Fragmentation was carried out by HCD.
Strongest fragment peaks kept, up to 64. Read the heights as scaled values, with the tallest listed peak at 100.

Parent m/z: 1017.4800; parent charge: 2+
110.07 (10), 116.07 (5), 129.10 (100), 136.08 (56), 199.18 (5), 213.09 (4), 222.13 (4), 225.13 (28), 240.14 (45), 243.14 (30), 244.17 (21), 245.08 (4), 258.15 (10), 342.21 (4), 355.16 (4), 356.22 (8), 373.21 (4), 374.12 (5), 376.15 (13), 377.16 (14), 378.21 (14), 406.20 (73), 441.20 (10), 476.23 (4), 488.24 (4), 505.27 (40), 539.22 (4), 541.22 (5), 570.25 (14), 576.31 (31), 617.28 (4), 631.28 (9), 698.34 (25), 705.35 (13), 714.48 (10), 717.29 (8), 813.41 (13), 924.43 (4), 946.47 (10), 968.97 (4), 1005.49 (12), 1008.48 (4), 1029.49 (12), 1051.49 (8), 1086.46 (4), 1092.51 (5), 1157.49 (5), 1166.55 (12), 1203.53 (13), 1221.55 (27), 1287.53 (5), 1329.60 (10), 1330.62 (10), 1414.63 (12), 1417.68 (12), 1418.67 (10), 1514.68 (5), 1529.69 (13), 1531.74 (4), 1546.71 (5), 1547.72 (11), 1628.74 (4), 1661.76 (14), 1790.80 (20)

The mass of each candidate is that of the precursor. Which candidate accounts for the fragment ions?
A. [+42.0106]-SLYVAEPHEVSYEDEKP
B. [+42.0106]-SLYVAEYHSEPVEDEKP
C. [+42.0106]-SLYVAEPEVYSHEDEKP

B, which is [+42.0106]-SLYVAEYHSEPVEDEKP. Count the b and y ions that match: 17 for A, 23 for B and 17 for C.

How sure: very strong
Peak annotations: 116.07 y1, 244.17 y2, 373.21 y3, 488.24 y4, 617.28 y5, 813.41 y7, 1029.49 y9, 1166.55 y10, 1329.60 y11, 1529.69 y13, 1628.74 y14, 243.14 b2, 406.20 b3, 505.27 b4, 576.31 b5, 705.35 b6, 1005.49 b8, 1092.51 b9, 1221.55 b10, 1417.68 b12, 1546.71 b13, 1661.76 b14, 1790.80 b15, 698.34 y6-H2O, 924.43 y8-H2O, 225.13 b2-H2O, 1203.53 b10-H2O, 378.21 a3, 1008.48 prec-H2O++, 240.14 internal EK-H2O, 245.08 internal ED, 258.15 internal EK, 374.12 internal EDE, 441.20 internal PVED, 570.25 internal PVEDE, 110.07 immonium H, 136.08 immonium Y